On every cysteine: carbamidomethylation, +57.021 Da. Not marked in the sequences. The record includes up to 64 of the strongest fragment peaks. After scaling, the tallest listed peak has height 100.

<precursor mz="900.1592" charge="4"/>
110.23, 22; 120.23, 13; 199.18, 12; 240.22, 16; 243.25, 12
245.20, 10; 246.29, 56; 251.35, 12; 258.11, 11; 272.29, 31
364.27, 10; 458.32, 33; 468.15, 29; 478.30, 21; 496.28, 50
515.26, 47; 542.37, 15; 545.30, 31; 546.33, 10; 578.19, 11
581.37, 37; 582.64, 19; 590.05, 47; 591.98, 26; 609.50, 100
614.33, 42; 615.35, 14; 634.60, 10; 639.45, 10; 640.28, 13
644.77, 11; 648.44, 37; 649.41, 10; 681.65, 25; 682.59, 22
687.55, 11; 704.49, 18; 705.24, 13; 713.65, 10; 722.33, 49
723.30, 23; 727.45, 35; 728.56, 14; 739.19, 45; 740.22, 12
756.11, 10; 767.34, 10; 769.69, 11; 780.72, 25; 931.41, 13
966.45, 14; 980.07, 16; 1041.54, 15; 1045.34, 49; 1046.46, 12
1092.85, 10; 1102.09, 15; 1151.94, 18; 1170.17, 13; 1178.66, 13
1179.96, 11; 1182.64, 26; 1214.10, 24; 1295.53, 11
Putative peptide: FLSEHPGGEEVLLEQ[Deamidated]AGADATESFEDVGHSPDAR, 0.50; else FLSEHPGGEEVLLEQAGADATESFEDVGHSPDAR picked at isotope +1, 0.25
Annotated peaks (first sequence): immonium H (110.23), immonium F (120.23), b2-H2O (243.25), y2 (246.29), y4 (458.32), y5 (545.30), y5 iso1 (546.33), b11^2 (591.98), b5 (614.33), b5 iso1 (615.35), y19^3 (644.77), b12^2 (648.44), b14^2 (769.69), y19^2 (966.45), y22^2 (1151.94), b11 (1182.64)

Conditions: Species of origin: Mus musculus. The sample: material: retina; genotype: RhoP23H/WT heterozygous; health: retinitis pigmentosa model (autosomal dominant). Enzymatic digestion was performed using trypsin. Fragmentation: HCD; instrument: Orbitrap Fusion Lumos. Fragment tolerance: 0.5 m/z.